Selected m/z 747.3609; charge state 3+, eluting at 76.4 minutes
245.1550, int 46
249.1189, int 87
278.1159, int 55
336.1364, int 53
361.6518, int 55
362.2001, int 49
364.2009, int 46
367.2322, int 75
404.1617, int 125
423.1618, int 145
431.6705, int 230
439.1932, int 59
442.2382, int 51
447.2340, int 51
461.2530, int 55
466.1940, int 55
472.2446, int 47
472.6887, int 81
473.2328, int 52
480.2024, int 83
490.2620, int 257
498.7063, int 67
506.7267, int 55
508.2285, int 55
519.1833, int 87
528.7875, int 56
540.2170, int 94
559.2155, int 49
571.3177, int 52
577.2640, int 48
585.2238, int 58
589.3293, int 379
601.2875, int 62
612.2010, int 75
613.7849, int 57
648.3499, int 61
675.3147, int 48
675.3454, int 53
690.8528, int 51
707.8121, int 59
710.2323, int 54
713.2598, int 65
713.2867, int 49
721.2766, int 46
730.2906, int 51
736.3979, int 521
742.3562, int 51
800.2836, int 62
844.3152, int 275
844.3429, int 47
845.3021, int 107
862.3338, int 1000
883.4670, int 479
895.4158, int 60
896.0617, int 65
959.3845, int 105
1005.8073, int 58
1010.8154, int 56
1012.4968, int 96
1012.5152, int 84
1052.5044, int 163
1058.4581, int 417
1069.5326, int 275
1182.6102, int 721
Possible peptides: {"YYGNSYNPVIGEFFVQNTK": "very high"}
Calculated monoisotopic mass: 2239.0586 Da; Intensity explained: 64%; Bonds covered: 11 of 18; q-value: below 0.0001; Order taken from the database: Y1-S5, Y6-N7, N17-K19
Annotated peaks:
245.1550, int 46 = n/a
249.1189, int 87 = n/a
278.1159, int 55 = n/a
336.1364, int 53 = n/a
361.6518, int 55 = n/a
362.2001, int 49 = y3+
364.2009, int 46 = n/a
367.2322, int 75 = internal PVIG
404.1617, int 125 = n/a
423.1618, int 145 = n/a
431.6705, int 230 = n/a
439.1932, int 59 = n/a
442.2382, int 51 = y7++
447.2340, int 51 = n/a
461.2530, int 55 = n/a
466.1940, int 55 = n/a
472.2446, int 47 = y4-H2O+
472.6887, int 81 = n/a
473.2328, int 52 = y4-NH3+
480.2024, int 83 = n/a
490.2620, int 257 = y4+
498.7063, int 67 = n/a
506.7267, int 55 = n/a
508.2285, int 55 = n/a
519.1833, int 87 = n/a
528.7875, int 56 = n/a
540.2170, int 94 = n/a
559.2155, int 49 = n/a
571.3177, int 52 = y5-H2O+
577.2640, int 48 = n/a
585.2238, int 58 = b5+
589.3293, int 379 = y5+
601.2875, int 62 = n/a
612.2010, int 75 = n/a
613.7849, int 57 = n/a
648.3499, int 61 = n/a
675.3147, int 48 = n/a
675.3454, int 53 = n/a
690.8528, int 51 = n/a
707.8121, int 59 = n/a
710.2323, int 54 = n/a
713.2598, int 65 = n/a
713.2867, int 49 = n/a
721.2766, int 46 = n/a
730.2906, int 51 = b6-H2O+
736.3979, int 521 = y6+
742.3562, int 51 = n/a
800.2836, int 62 = n/a
844.3152, int 275 = b7-H2O+
844.3429, int 47 = n/a
845.3021, int 107 = b7-NH3+
862.3338, int 1000 = b7+
883.4670, int 479 = y7+
895.4158, int 60 = n/a
896.0617, int 65 = n/a
959.3845, int 105 = b8+
1005.8073, int 58 = n/a
1010.8154, int 56 = n/a
1012.4968, int 96 = n/a
1012.5152, int 84 = y8+
1052.5044, int 163 = y9-NH3+
1058.4581, int 417 = b9+
1069.5326, int 275 = y9+
1182.6102, int 721 = y10+

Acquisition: The sample was prepared from Flavobacterium johnsoniae. Experimental condition: medium: CYE medium. Protease: trypsin. Data acquired on timsTOF Pro.